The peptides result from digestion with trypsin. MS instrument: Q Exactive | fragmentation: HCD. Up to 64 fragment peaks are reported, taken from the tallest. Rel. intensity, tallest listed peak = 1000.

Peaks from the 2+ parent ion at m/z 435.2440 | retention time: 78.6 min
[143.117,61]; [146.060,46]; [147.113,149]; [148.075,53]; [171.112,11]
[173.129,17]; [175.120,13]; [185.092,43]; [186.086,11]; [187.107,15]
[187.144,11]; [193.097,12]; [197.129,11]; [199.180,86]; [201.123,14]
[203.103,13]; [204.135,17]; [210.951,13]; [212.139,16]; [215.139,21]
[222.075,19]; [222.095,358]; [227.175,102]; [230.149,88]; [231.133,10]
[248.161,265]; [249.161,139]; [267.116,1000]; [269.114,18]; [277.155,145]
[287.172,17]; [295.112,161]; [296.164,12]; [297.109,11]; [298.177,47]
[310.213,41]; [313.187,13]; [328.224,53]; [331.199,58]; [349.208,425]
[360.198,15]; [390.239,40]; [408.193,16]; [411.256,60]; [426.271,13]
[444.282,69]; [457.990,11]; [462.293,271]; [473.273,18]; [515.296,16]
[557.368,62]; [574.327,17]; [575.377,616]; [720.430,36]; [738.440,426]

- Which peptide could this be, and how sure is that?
  MYLLTTK
Estimated confidence: 99%

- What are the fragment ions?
  a2 (267.116), y5 (575.377), y6 (738.440), y3 (349.208), y4 (462.293), y2 (248.161), b2 (295.112), y1 (147.113), int. YL (277.155), int. YL-CO (249.161), int. LL (227.175), y2-H2O (230.149), int. LL-CO (199.180), y4-H2O (444.282), y5-H2O (557.368), y3-H2O (331.199), int. LLT (328.224), int. TT-H2O (185.092), int. LLT-H2O (310.213), int. YLL (390.239), y6-H2O (720.430), int. LT (215.139), b3 (408.193), int. TT (203.103), int. LT-H2O (197.129), int. LT-CO (187.144), y2-NH3 (231.133)

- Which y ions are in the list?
  y1, y2, y3, y4, y5 and y6.

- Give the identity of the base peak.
  The peak at m/z 267.116 comes from a2, that is, the first 2 residues (MY), charge 1+, minus CO.

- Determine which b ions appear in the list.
  b2 and b3.

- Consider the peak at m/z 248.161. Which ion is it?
  The peak at m/z 248.161 is assigned to y2, which represents the last 2 residues (TK), charge 1+.